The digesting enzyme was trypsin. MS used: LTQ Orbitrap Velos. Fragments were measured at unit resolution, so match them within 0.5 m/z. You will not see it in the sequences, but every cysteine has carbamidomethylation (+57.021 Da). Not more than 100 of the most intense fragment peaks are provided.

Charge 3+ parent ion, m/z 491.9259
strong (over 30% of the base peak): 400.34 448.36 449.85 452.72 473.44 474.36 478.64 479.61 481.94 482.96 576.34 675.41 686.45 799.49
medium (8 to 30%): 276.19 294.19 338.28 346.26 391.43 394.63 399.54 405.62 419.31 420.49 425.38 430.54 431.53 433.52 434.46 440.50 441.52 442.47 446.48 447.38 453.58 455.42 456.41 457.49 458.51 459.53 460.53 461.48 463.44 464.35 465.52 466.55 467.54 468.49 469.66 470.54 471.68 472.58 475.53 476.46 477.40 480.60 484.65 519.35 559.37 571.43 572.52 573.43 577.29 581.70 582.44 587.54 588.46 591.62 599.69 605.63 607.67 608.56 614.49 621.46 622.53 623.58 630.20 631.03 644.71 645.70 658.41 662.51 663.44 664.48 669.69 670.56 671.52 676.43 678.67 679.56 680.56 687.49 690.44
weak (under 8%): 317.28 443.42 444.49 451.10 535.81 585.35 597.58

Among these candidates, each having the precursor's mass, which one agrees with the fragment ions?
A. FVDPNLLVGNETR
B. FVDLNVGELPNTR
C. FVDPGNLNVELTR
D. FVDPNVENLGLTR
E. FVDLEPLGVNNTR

A. Count of matched b and y ions: 14 for A, 5 for B, 6 for C, 8 for D and 4 for E.

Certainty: 99%
Fragment matches:
276.19 → y2
338.28 → y6²⁺
400.34 → b7²⁺
449.85 → b8²⁺
478.64 → b9²⁺
519.35 → y4
576.34 → y5
577.29 → y5+i
614.49 → y11²⁺
675.41 → y6
676.43 → y6+i
686.45 → b6
687.49 → b6+i
799.49 → b7